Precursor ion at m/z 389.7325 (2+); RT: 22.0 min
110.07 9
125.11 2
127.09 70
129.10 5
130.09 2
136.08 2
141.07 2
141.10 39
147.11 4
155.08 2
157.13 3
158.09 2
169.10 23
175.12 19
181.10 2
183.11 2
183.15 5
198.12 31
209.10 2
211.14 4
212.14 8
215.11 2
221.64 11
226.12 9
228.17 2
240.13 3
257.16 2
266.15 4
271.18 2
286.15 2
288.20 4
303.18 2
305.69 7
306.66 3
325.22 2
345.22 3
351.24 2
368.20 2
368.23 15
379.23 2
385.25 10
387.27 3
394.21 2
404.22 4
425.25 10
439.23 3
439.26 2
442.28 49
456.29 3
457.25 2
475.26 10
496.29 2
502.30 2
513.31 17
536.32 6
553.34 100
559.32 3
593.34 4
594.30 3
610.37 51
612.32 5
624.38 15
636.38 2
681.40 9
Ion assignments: 553.34 = y5; 127.09 = int GP-CO; 610.37 = y6; 141.10 = a2; 198.12 = a3; 169.10 = b2; 175.12 = y1; 368.23 = y3-NH3; 385.25 = y3; 681.40 = y7; 226.12 = b3; 305.69 = y6^2+; 536.32 = y5-NH3; 183.15 = int PL-CO; 593.34 = y6-NH3; 211.14 = int PL; 266.15 = int PAP; 288.20 = y2; 456.29 = y4; 158.09 = y1-NH3; 439.26 = y4-NH3; 271.18 = y2-NH3; 379.23 = int PAPL; 394.21 = b5; 155.08 = int GP
Match: PAGPAPLR
Est. probability: 0.99
Other candidates: none
Mods: none | Calculated monoisotopic mass: 777.4497 Da | Precursor mass error: +0.9 ppm | Explained intensity: 67% | Backbone bonds with an ion: 7 of 7 | Protein's organism: Homo sapiens | Measured neutral mass: 777.450 Da | Order not shown by the fragments: none

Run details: The sample originates from Homo sapiens. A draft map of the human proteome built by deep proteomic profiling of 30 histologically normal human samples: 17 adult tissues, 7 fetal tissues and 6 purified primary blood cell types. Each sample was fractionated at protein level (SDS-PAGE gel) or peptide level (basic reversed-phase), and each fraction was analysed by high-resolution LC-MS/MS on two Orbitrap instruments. Conditions of this sample: clinical group: histologically normal; time: adult; material: heart; extract: SDS-PAGE gel protein fractionation; method: gel fractionation, LTQ Orbitrap Elite; fraction: 17. Enzymatic digestion was performed using trypsin. The experiment used HCD for fragmentation.